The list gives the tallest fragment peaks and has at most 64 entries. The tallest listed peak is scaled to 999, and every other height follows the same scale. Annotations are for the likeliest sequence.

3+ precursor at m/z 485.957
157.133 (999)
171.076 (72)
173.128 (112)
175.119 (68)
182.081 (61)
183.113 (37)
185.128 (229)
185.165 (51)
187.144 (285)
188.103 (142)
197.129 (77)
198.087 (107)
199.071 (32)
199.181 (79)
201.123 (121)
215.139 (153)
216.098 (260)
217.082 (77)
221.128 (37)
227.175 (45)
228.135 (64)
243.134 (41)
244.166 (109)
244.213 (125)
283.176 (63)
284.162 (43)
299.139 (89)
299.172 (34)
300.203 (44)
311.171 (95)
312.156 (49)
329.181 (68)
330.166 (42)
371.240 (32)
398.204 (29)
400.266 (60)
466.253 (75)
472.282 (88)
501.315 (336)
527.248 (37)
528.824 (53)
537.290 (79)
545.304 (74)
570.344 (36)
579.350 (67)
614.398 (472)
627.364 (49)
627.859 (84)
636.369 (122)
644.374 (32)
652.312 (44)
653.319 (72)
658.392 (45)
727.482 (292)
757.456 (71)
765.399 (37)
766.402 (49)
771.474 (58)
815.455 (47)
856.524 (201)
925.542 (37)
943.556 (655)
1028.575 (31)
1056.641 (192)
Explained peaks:
* 244.17 = y2
* 400.27 = y3
* 501.32 = y4
* 614.40 = y5
* 727.48 = y6
* 856.52 = y7
* 943.56 = y8
* 472.28 = y8(2+)
* 1056.64 = y9
* 528.82 = y9(2+)
* 579.35 = y10(2+)
* 636.37 = y11(2+)
* 185.13 = b2
* 299.17 = b3
* 925.54 = y8-H2O
* 570.34 = y10-H2O(2+)
* 627.36 = y11-H2O(2+)
* 627.86 = y11-NH3(2+)
* 157.13 = a2
* 173.13 = int. LS-CO
* 183.11 = int. LS-H2O
* 187.14 = int. TL-CO
* 188.10 = int. NT-CO
* 197.13 = int. TL-H2O
* 198.09 = int. NT-H2O
* 199.07 = int. SE-H2O
* 199.18 = int. IL-CO
* 201.12 = int. LS
* 215.14 = int. TL
* 216.10 = int. NT
* 217.08 = int. SE
* 227.18 = int. IL
* 228.14 = int. LN
* 243.13 = int. EI
* 311.17 = int. LNT-H2O
* 312.16 = int. LSE-H2O
* 329.18 = int. LNT
* 330.17 = int. LSE
* 371.24 = int. LTR
Assignment: ALNTLSEILTRPK
Confidence: 99%
Other candidates: none found
Modifications: none | Elemental formula: C64H114N18O20 | Theoretical neutral mass: 1454.8457 Da | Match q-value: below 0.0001 | Source protein: HEAT repeat domain containing protein (EHI_064450, C4M0B4) | Protein positions: 914-926 | Protein's organism: Entamoeba histolytica
Probable co-eluting peptide: YYFTIIDAPGHR [z=3] - y1 175.12, y4 466.25, y5 537.29, y6 652.31, y7 765.40

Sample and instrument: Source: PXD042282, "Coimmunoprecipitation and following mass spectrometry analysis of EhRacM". The sample was obtained from Entamoeba histolytica HM-1:IMSS. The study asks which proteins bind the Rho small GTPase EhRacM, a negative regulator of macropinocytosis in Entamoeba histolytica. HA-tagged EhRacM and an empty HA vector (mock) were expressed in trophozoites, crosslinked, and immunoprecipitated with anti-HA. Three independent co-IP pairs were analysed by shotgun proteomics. Sample conditions: strain: HM-1:IMSS; material: trophozoites; genotype: HA-EhRacM overexpression; treatment: DSP crosslinking; medium: BIS medium; extract: anti-HA co-immunoprecipitation eluate. Protease for the digest: trypsin. Mass spectrometer used: Orbitrap Fusion Lumos.